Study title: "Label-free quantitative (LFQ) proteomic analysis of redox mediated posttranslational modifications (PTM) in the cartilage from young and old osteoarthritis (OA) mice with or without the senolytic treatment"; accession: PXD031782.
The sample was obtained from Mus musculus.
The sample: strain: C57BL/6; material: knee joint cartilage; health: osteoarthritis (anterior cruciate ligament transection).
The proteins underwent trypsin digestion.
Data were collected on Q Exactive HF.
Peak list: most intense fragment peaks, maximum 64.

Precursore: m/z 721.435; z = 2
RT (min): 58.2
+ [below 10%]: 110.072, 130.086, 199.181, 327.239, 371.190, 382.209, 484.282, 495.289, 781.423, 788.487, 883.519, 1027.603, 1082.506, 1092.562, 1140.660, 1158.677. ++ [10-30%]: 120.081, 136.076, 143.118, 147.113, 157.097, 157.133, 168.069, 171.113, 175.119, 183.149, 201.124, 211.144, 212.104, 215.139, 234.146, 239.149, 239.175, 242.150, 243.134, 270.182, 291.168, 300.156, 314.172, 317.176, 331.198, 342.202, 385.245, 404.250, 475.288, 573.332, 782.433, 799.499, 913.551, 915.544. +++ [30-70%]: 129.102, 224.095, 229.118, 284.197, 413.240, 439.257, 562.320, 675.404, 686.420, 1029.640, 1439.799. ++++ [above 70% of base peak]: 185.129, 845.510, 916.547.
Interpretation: IAVEIAGILSALGSK
Confidence in the match: near certain, 99%
Chemical formula: C65H116N16O20 | Calculated monoisotopic mass: 1440.8552 Da | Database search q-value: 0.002 | Measured neutral mass: 1440.855 Da | Specificity: one end was not made by the enzyme | Residues whose order the peaks leave open: I1-A2
Peak labels:
- y1-18, 129.102
- y1-17, 130.086
- int. AV-28, 143.118
- y1, 147.113
- a2, 157.133
- int. AV, 171.113
- b2, 185.129
- int. LS, 201.124
- int. EI-28, 215.139
- int. VE, 229.118
- y2, 234.146
- int. IAG, 242.150
- int. EI, 243.134
- b3, 284.197
- y3, 291.168
- int. AVE, 300.156
- int. EIA, 314.172
- int. VEI, 342.202
- int. EIAG, 371.190
- a4, 385.245
- y4, 404.250
- b4, 413.240
- y5, 475.288
- y6, 562.320
- y7, 675.404
- y8, 788.487
- y9, 845.510
- y10, 916.547
- y11, 1029.640
- y12-18, 1140.660
- y12, 1158.677